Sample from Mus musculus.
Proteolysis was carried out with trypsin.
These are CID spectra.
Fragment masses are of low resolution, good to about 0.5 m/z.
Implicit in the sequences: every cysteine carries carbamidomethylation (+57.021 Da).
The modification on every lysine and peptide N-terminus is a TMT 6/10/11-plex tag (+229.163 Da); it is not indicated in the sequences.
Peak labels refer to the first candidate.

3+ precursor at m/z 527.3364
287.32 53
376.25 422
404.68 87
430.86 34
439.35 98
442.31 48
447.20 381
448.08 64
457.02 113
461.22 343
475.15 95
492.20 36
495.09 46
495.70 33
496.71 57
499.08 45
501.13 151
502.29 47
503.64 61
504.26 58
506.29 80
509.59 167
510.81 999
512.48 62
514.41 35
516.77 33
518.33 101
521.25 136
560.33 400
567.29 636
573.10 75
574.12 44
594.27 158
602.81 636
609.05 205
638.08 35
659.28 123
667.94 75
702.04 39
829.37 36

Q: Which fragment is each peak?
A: y2 +AK 447.20 | y3 +I 560.33 | y4 +V 659.28 | y6 +GI 829.37 | b6²⁺ 404.68 | b7²⁺ +I 461.22 | b8²⁺ +V 510.81 | b9²⁺ +I 567.29 | b10²⁺ +A 602.81 | y1 or b5²⁺ 376.25 | b10-H2O²⁺ or b10-NH3²⁺ 594.27 | y2 M+1 448.08

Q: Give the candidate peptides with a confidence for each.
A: GDHVIGIVIAK
ID confidence: firm